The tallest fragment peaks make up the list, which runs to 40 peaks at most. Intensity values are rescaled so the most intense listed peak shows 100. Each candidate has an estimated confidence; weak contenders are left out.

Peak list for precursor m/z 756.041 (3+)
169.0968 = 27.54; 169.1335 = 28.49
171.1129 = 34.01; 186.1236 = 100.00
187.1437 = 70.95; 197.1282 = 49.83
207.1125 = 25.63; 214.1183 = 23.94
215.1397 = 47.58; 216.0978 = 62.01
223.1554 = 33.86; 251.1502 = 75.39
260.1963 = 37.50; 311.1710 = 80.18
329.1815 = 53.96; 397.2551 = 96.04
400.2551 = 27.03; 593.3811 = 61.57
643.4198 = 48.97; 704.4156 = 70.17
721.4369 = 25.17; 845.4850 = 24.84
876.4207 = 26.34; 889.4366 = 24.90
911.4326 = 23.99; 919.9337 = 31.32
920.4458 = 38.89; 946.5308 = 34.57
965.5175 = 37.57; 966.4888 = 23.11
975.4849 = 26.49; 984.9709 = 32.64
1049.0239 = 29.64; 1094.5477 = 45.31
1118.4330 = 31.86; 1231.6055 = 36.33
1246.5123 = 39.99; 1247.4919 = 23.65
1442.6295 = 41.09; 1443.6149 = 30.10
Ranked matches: {"LTNVSFSATNHEEDQPVHLK": "very high"}
Mods: none | Chemical formula: C98H152N28O34 | Monoisotopic mass: 2265.1026 Da | Matched intensity: 62% | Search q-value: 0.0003 | Source protein: Electron transfer flavoprotein-ubiquinone oxidoreductase (SAMN04488557_2849, A0A1I7NQA5) | Precursor neutral mass: 2265.101 Da
Labelled peaks: y2 = 260.1963, y3 = 397.2551, y5 = 593.3811, y6 = 721.4369, y9 = 1094.5477, y10 = 1231.6055, y15²⁺ = 876.4207, y16²⁺ = 919.9337, b2 = 215.1397, b3 = 329.1815, y6-NH3 = 704.4156, y16-NH3²⁺ = 911.4326, b2-H2O = 197.1282, b3-H2O = 311.1710, a2 = 187.1437, int. NV-CO = 186.1236, int. NV = 214.1183, int. TN = 216.0978, int. HL-CO = 223.1554, int. HL = 251.1502

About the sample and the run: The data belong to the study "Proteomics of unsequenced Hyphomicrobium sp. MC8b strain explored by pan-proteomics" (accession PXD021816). The material is from Hyphomicrobium sp. MC8b. Sample details: strain: MC8b; material: cells; medium: mineral minimal medium; time: exponential phase; genome: PRJEB40967. The digesting enzyme was trypsin. Instrument = Q Exactive HF.